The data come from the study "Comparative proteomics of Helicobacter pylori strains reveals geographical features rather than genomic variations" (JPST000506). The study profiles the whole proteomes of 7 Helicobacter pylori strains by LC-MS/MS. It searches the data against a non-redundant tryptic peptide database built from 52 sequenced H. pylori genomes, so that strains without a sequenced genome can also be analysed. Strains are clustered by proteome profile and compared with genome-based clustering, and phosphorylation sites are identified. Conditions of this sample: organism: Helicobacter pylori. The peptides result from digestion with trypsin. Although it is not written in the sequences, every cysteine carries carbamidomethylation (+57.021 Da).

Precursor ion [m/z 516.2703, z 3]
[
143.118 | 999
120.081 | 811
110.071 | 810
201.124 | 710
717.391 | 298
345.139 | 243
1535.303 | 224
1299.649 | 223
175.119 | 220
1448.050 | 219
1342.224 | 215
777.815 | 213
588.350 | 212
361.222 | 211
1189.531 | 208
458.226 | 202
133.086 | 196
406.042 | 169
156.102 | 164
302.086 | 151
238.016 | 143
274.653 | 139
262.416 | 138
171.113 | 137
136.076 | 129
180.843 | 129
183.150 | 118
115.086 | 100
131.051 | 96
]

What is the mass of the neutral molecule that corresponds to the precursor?
Computed: 1545.789 Da. Method: (m/z − 1.00728) × 3.

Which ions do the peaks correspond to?
175.119 -> y1 | 361.222 -> y3 | 588.350 -> y5 | 717.391 -> y6 | 345.139 -> b3 | 458.226 -> b4

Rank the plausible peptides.
  TNEIQIMENLVSR	0.99

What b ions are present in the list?
b3 and b4.

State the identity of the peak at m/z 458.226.
The peak at m/z 458.226 is the ion b4, which here means the first 4 residues (TNEI), charge 1+.

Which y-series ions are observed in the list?
y1, y3, y5 and y6.